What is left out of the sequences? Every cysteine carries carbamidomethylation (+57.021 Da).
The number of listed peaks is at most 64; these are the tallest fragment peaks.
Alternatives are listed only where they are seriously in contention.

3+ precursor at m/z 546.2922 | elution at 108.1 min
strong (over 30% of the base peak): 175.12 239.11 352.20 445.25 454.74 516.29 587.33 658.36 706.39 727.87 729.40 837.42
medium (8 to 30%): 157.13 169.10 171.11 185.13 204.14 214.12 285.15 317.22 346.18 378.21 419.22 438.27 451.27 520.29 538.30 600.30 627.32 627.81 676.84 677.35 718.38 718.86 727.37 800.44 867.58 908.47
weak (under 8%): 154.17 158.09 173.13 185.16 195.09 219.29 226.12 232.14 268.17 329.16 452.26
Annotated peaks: 175.12 [y1 +R] | 232.14 [y2 +G] | 346.18 [y3 +N] | 445.25 [y4 +V] | 516.29 [y5 +A] | 587.33 [y6 +A] | 658.36 [y7 +A] | 729.40 [y8 +A] | 800.44 [y9 +A] | 239.11 [b2 +TH] | 352.20 [b3 +L] | 451.27 [b4 +V] | 538.30 [b5 +S] | 706.39 [b7 +PA] | 837.42 [b8 +M] | 419.22 [b8 2+] | 908.47 [b9 +A] | 454.74 [b9 2+] | 158.09 [y1-NH3] | 329.16 [y3-NH3] | 520.29 [b5-H2O] | 169.10 [internal PA] | 171.11 [internal AV] | 214.12 [internal VN] | 285.15 [internal AVN]
Match: THLVSPAMAAAAAVNGR (confidence 99%)
Elemental formula: C69H117N23O21S
Error: +2.0 ppm
Neutral mass: 1635.855 Da
Residues whose order the peaks leave open: T1-H2, P6-A7

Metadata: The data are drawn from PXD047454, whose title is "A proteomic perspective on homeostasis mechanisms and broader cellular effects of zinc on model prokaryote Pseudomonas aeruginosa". The origin of the sample is Pseudomonas aeruginosa PAO1. Recorded for this sample: material: cells; medium: M9 minimal medium; time: 16 h (mid-log phase). The peptides come from proteins digested with trypsin. The instrument in this experiment was Q Exactive.